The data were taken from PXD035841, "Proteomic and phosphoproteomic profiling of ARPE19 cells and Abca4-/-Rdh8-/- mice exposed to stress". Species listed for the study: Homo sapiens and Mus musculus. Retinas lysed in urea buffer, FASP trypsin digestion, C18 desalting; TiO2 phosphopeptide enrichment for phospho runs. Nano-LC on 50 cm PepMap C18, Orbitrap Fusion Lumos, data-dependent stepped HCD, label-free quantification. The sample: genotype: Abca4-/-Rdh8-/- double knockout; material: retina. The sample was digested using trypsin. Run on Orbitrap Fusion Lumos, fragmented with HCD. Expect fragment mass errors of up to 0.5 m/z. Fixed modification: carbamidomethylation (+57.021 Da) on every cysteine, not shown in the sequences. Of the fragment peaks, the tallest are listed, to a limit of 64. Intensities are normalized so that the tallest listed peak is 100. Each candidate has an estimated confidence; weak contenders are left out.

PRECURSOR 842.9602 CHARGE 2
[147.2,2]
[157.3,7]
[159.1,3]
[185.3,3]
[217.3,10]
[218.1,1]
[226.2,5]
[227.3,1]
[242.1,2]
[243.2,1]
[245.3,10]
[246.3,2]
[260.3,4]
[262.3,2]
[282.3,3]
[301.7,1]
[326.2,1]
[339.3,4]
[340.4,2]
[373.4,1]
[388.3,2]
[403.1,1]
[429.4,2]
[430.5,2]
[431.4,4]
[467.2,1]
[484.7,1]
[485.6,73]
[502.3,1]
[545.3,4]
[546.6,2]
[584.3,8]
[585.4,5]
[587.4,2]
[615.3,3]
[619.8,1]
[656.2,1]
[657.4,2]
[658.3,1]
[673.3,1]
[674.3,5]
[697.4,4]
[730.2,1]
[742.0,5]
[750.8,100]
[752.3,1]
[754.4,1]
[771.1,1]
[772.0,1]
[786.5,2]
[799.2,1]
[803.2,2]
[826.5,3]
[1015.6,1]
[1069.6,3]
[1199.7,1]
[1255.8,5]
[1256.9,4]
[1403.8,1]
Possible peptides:
1. QLDEEAGGAKAELLLK (90%)
2. ALPFWNEEIVPQIK as its M+1 isotope (5%)
PTMs: none
Theoretical neutral mass: 1683.9043 Da
Explained intensity: 4%
Bonds covered: 2 of 15
Protein match: Disks large homolog 5 (DLG5, Q8TDM6)
Organism: Homo sapiens
Residues whose order the peaks leave open: Q1-L14
What each peak is (first sequence): 147.2 y1; 260.3 y2; 339.3 b3-H2O; 587.4 a5